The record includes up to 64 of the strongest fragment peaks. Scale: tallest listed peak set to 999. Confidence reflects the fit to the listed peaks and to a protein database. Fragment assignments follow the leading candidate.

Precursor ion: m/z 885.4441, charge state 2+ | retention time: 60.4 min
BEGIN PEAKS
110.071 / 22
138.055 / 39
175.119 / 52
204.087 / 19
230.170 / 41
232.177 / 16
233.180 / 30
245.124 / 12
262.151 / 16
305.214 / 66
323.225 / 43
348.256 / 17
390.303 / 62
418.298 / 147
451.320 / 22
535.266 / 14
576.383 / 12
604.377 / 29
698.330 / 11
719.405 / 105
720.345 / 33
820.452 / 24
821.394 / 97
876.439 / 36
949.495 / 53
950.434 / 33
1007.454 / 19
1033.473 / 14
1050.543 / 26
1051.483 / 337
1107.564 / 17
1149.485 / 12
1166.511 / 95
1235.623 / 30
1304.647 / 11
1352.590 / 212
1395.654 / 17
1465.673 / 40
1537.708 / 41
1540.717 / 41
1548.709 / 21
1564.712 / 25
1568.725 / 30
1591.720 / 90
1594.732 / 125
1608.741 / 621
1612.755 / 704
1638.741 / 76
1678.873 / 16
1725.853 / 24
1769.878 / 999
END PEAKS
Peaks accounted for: 175.119 y1 +R, 262.151 y2 +S, 535.266 y4 +C(cam)I, 720.345 y6 +GQ, 821.394 y7 +T, 950.434 y8 +E, 1051.483 y9 +T, 1166.511 y10 +D, 1352.590 y11 +W, 418.298 b1 +(tmtpro)-L, 604.377 b2 +W, 719.405 b3 +D, 820.452 b4 +T, 949.495 b5 +E, 1050.543 b6 +T, 1107.564 b7 +G, 1235.623 b8 +Q, 1395.654 b9 +C(cam), 245.124 y2-NH3, 1033.473 y9-H2O, 1149.485 y10-NH3, 390.303 a1, 576.383 a2, 876.439 parent-H2O++, 1769.878 parent, 305.214 tag ion
Assignment: (tmtpro)-LWDTETGQC(cam)ISR (99%)
Chemical formula: C69[13C]7H121N19[15N]2O25S
Precursor error: -0.1 ppm
Matched intensity: 54%
Bond coverage: 11 of 11
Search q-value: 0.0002
Residues whose order the peaks leave open: none

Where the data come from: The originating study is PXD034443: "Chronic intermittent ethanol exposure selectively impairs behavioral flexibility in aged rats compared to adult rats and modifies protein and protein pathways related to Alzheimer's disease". The biological source of the sample is Rattus norvegicus. Recorded for this sample: material: hippocampus; time: aged (70 weeks old at start); tmt mix: ethanol gavage and water gavage rats; fraction: 1. The peptides come from proteins digested with trypsin. Instrument = Q Exactive HF.